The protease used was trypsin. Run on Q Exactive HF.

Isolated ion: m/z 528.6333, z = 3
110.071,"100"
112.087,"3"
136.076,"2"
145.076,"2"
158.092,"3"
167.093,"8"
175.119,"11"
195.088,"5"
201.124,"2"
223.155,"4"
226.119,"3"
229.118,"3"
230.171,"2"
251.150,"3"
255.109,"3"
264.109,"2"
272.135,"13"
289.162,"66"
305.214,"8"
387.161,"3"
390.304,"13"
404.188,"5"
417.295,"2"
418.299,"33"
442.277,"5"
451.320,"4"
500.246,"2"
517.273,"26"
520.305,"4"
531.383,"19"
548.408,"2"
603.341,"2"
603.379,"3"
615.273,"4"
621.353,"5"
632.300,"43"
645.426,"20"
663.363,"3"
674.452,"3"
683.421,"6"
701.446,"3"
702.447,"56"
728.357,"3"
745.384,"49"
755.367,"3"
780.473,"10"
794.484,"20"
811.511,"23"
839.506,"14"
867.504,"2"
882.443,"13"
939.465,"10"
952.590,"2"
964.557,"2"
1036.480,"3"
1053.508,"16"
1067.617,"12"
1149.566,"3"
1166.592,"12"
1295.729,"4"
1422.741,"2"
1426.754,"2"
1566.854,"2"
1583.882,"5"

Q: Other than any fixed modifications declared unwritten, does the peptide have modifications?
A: Reportable modification: yes; a TMTpro tag on the N-terminus.

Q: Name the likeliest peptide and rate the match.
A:
1. (+304.21)-IINGHLDLDNR 99%

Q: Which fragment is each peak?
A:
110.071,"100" H immonium
112.087,"3" R-NH3 immonium
136.076,"2" none
145.076,"2" none
158.092,"3" y1-NH3
167.093,"8" GH-CO internal
175.119,"11" y1
195.088,"5" GH internal
201.124,"2" LD-CO internal
223.155,"4" HL-CO internal
226.119,"3" none
229.118,"3" LD internal
230.171,"2" none
251.150,"3" HL internal
255.109,"3" none
264.109,"2" none
272.135,"13" y2-NH3
289.162,"66" y2
305.214,"8" tag ion
387.161,"3" y3-NH3
390.304,"13" a1
404.188,"5" y3
417.295,"2" none
418.299,"33" b1
442.277,"5" none
451.320,"4" none
500.246,"2" y4-NH3
517.273,"26" y4
520.305,"4" none
531.383,"19" b2
548.408,"2" none
603.341,"2" none
603.379,"3" none
615.273,"4" y5-NH3
621.353,"5" none
632.300,"43" y5
645.426,"20" b3
663.363,"3" none
674.452,"3" a4
683.421,"6" none
701.446,"3" none
702.447,"56" b4
728.357,"3" y6-NH3
745.384,"49" y6
755.367,"3" none
780.473,"10" none
794.484,"20" none
811.511,"23" a5
839.506,"14" b5
867.504,"2" none
882.443,"13" y7
939.465,"10" y8
952.590,"2" b6
964.557,"2" none
1036.480,"3" y9-NH3
1053.508,"16" y9
1067.617,"12" b7
1149.566,"3" y10-NH3
1166.592,"12" y10
1295.729,"4" b9
1422.741,"2" none
1426.754,"2" none
1566.854,"2" none
1583.882,"5" prec

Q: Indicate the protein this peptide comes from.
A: E3 UFM1-protein ligase 1 (Ufl1, B2GV24), residues 164 to 174.

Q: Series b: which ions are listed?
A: b1, b2, b3, b4, b5, b6, b7 and b9.

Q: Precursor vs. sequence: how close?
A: Calculated m/z 528.6323 implies an error of +1.8 ppm.